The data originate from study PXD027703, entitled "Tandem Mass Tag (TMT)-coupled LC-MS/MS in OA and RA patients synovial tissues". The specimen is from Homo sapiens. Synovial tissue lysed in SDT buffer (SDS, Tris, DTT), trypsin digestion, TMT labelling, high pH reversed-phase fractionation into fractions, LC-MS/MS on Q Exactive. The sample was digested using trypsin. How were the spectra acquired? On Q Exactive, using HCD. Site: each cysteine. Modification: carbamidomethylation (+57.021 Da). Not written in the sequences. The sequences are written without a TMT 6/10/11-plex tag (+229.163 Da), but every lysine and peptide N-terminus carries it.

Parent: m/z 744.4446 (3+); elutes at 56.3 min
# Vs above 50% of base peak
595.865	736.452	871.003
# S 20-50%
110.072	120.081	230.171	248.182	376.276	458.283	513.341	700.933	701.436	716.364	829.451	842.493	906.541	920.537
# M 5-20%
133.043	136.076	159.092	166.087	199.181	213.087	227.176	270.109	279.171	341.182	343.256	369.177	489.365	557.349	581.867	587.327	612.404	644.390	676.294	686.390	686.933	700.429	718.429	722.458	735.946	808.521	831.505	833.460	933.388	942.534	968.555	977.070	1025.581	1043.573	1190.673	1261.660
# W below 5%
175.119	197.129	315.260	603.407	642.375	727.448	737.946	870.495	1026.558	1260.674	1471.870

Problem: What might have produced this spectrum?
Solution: LDVEFKPLAPDGVLLF - 0.99

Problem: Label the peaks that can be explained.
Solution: [(120.081, "imm F"), (166.087, "y1"), (199.181, "LL-CO internal"), (213.087, "PD internal"), (227.176, "LL internal"), (230.171, "whole tag"), (270.109, "PDG internal"), (279.171, "y2"), (315.260, "a1"), (343.256, "b1"), (369.177, "PDGV internal"), (458.283, "b2"), (557.349, "b3"), (595.865, "b6^2"), (644.390, "b7^2"), (686.390, "b4"), (700.933, "b8^2"), (701.436, "b8^2 isotope"), (727.448, "b9-H2O^2"), (736.452, "b9^2"), (833.460, "b5"), (842.493, "b11^2"), (871.003, "b12^2"), (920.537, "b13^2"), (977.070, "b14^2")]

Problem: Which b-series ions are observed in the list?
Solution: b1, b2, b3, b4, b5, b6, b7, b8, b9, b11, b12, b13 and b14.

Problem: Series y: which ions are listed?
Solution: y1 and y2.

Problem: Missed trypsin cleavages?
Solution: Missed sites: 0.

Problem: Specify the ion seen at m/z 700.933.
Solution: Peak m/z 700.933 -> b8^2: the first 8 residues (LDVEFKPL), charge 2+.